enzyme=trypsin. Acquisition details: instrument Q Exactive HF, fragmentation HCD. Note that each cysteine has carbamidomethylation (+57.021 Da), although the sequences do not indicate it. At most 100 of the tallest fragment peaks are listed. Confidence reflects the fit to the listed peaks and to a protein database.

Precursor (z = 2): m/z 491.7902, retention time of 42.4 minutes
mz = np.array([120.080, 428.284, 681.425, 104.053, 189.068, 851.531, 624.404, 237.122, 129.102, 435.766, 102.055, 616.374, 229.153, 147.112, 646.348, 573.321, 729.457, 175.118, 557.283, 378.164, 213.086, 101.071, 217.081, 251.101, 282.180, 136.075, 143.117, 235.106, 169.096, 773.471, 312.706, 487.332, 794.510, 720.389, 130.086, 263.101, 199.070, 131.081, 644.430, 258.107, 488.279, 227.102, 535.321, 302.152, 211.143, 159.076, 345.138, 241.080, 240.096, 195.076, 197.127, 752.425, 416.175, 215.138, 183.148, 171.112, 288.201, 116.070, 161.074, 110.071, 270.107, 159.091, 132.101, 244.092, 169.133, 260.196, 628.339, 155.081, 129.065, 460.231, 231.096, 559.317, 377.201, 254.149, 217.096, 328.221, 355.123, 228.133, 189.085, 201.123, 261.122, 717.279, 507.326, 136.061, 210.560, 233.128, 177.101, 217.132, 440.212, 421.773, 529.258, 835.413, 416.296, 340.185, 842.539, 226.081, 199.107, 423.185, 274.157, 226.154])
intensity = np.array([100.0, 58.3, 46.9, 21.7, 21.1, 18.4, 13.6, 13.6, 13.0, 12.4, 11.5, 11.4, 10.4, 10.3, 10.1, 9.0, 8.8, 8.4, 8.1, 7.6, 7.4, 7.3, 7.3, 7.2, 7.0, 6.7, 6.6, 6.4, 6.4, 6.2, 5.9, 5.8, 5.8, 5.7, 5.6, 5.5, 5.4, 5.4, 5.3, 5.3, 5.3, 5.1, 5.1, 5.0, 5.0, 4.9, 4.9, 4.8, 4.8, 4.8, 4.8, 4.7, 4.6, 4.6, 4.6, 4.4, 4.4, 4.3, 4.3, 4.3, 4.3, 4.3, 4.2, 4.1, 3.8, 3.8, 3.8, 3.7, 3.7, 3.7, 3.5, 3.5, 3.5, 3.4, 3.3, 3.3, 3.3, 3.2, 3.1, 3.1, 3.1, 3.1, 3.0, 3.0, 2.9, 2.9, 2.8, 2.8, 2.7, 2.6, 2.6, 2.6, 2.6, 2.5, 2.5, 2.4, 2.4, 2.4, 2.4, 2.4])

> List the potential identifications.
MGIGPVPAIK, probability 0.99

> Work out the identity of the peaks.
m/z 104.053: imm. M
m/z 129.102: y(1)-H2O
m/z 130.086: y(1)-NH3
m/z 147.112: y(1)
m/z 161.074: a(2)
m/z 189.068: b(2)
m/z 228.133: internal GIG
m/z 254.149: internal GPV
m/z 260.196: y(2)
m/z 274.157: a(3)
m/z 282.180: internal PAI
m/z 302.152: b(3)
m/z 312.706: y(6)++
m/z 428.284: y(4)
m/z 624.404: y(6)
m/z 681.425: y(7)
m/z 794.510: y(8)
m/z 851.531: y(9)

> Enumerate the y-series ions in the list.
y1, y2, y4, y6, y7, y8 and y9.

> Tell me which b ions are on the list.
b2 and b3.

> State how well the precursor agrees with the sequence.
-2.3 ppm, based on a calculated m/z of 491.7913.

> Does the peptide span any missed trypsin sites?
Zero.